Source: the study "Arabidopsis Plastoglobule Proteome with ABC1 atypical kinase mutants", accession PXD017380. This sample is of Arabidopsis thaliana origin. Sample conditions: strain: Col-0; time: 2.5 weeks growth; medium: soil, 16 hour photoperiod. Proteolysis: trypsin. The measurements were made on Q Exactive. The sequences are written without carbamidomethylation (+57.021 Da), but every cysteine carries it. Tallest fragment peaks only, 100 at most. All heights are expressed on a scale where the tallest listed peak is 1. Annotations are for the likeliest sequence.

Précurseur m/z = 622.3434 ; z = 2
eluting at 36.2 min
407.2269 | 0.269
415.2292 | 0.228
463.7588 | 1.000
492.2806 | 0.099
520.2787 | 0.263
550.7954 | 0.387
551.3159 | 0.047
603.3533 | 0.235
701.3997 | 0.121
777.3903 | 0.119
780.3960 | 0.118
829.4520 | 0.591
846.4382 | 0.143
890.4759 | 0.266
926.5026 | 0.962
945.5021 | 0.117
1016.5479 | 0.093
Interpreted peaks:
mz,ion
407.23,y3
603.35,y5
829.45,y7
926.50,y8
463.76,y8^2
415.23,b4
520.28,internal-PPEPV
ID: GLFPPEPVPYK
Match confidence: fairly confident
Elemental formula: C62H90N12O15
Calculated mass: 1242.6649 Da
Precursor error: +5.9 ppm
Bonds covered: 4 of 10
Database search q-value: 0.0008
Observed mass: 1242.672 Da
Order not fixed by the main ion series: G1-F3, P5-E6, P7-V8, P9-K11